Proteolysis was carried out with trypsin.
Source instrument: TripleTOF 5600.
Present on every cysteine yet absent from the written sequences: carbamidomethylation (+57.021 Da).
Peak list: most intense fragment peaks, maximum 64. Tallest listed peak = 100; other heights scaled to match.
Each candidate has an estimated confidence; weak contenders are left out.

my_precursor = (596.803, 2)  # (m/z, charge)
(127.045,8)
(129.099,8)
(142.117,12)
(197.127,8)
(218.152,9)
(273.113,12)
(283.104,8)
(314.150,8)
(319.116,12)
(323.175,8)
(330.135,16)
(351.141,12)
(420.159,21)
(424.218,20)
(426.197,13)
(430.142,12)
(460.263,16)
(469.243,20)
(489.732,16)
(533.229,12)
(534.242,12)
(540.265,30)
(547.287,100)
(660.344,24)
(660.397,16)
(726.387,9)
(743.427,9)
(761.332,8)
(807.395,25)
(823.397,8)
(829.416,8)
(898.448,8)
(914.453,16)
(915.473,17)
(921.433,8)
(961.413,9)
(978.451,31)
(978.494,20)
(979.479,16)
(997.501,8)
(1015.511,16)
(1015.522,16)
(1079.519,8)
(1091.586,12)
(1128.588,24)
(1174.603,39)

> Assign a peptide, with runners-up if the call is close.
LTGNM[Oxidation]ISNQAK
Reliability: firm, 99%
Runners-up: none close

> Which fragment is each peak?
218.152 y2, 547.287 y5, 807.395 y7, 921.433 y8, 978.451 y9, 489.732 y9 2+, 1079.519 y10, 540.265 y10 2+, 533.229 b5, 129.099 y1-H2O, 961.413 y9-NH3, 1015.511 y10-CH4SO, 197.127 b2-H2O, 330.135 internal SNQ

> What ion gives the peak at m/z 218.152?
The signal at m/z 218.152 is annotated y2: the last 2 residues (AK), charge 1+.

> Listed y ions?
y2, y5, y7, y8, y9 and y10.